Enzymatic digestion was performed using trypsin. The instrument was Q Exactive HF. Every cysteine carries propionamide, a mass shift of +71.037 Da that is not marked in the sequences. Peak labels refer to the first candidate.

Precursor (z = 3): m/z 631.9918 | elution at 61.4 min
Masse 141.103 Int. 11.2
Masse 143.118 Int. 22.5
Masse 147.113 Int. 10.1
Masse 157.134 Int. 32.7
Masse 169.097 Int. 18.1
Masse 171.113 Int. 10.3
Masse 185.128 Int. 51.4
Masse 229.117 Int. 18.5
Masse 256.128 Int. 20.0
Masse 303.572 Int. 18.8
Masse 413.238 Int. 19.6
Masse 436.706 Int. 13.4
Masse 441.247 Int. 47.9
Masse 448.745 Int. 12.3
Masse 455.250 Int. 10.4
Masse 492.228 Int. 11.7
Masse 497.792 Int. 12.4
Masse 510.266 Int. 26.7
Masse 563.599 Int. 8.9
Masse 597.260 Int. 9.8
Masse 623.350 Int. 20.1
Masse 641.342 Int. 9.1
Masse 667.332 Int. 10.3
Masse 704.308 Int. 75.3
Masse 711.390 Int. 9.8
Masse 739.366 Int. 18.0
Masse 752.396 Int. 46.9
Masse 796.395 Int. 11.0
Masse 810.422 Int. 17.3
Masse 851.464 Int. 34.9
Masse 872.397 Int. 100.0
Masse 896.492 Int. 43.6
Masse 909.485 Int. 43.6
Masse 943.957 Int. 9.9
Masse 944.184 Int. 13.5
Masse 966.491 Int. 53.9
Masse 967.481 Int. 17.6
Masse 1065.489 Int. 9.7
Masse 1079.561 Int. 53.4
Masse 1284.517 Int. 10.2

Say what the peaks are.
147.11: y1; 492.23: y4; 704.31: y6; 872.40: y8; 436.71: y8 2+; 171.11: b2; 413.24: b4; 810.42: b7; 909.49: b8; 455.25: b8 2+; 752.40: b14 2+; 967.48: y9-H2O; 143.12: a2; 141.10: internal PA-CO; 169.10: internal PA

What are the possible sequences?
GLLELHM[Oxidation]VLPAPDTDEK
Reliability: very high
Further peaks fit a co-eluting peptide: LALDVEIATYR (2+), giving 185.13: b2; 510.27: y4; 623.35: y5; 851.46: y7; 966.49: y8